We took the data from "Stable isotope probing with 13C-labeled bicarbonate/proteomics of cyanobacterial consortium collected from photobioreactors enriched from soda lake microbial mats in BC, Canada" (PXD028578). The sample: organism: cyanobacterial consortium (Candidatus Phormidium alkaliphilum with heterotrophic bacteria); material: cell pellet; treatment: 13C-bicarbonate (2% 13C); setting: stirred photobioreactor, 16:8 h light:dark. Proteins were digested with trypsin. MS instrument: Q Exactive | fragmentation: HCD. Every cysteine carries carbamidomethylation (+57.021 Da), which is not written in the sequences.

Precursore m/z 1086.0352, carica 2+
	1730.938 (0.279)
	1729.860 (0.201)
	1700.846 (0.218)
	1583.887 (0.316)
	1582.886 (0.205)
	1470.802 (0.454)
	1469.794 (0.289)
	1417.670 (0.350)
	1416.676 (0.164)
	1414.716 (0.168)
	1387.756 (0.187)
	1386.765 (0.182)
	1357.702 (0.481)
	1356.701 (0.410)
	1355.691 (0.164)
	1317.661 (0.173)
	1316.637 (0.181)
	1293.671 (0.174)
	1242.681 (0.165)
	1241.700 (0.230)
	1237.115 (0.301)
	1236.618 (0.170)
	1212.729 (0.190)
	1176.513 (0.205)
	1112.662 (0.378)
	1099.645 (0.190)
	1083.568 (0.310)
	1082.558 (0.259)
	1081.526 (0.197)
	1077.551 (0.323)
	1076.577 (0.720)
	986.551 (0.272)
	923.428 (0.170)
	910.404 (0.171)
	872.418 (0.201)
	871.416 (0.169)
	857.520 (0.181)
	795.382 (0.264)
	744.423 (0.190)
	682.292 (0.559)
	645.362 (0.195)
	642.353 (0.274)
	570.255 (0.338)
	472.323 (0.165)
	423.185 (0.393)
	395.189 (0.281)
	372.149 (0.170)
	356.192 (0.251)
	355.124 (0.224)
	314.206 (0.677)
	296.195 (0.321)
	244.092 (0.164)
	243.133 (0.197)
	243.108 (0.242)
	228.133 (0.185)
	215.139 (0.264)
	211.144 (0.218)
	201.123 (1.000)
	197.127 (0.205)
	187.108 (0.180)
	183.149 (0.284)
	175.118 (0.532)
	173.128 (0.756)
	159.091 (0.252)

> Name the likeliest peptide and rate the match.
QDQVDDEELLELVELEVR
Reliability: confident, 99%

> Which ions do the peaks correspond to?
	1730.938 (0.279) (?)
	1729.860 (0.201) (?)
	1700.846 (0.218) (y14+)
	1583.887 (0.316) (?)
	1582.886 (0.205) (?)
	1470.802 (0.454) (y12+)
	1469.794 (0.289) (?)
	1417.670 (0.350) (?)
	1416.676 (0.164) (?)
	1414.716 (0.168) (?)
	1387.756 (0.187) (?)
	1386.765 (0.182) (?)
	1357.702 (0.481) (?)
	1356.701 (0.410) (?)
	1355.691 (0.164) (?)
	1317.661 (0.173) (?)
	1316.637 (0.181) (?)
	1293.671 (0.174) (?)
	1242.681 (0.165) (?)
	1241.700 (0.230) (?)
	1237.115 (0.301) (?)
	1236.618 (0.170) (?)
	1212.729 (0.190) (y10+)
	1176.513 (0.205) (?)
	1112.662 (0.378) (?)
	1099.645 (0.190) (y9+)
	1083.568 (0.310) (?)
	1082.558 (0.259) (?)
	1081.526 (0.197) (?)
	1077.551 (0.323) (?)
	1076.577 (0.720) (?)
	986.551 (0.272) (y8+)
	923.428 (0.170) (?)
	910.404 (0.171) (?)
	872.418 (0.201) (?)
	871.416 (0.169) (?)
	857.520 (0.181) (y7+)
	795.382 (0.264) (?)
	744.423 (0.190) (y6+)
	682.292 (0.559) (?)
	645.362 (0.195) (y5+)
	642.353 (0.274) (?)
	570.255 (0.338) (?)
	472.323 (0.165) (?)
	423.185 (0.393) (?)
	395.189 (0.281) (?)
	372.149 (0.170) (b3+)
	356.192 (0.251) (?)
	355.124 (0.224) (b3-NH3+)
	314.206 (0.677) (?)
	296.195 (0.321) (?)
	244.092 (0.164) (b2+)
	243.133 (0.197) (?)
	243.108 (0.242) (?)
	228.133 (0.185) (?)
	215.139 (0.264) (?)
	211.144 (0.218) (?)
	201.123 (1.000) (?)
	197.127 (0.205) (?)
	187.108 (0.180) (?)
	183.149 (0.284) (?)
	175.118 (0.532) (y1+)
	173.128 (0.756) (?)
	159.091 (0.252) (?)

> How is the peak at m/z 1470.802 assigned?
m/z 1470.802 is due to y12+, that is, the last 12 residues (EELLELVELEVR), charge 1+.

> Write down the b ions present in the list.
b2 and b3.

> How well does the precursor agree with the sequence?
Theory gives m/z 1086.0393; the error is then -3.8 ppm.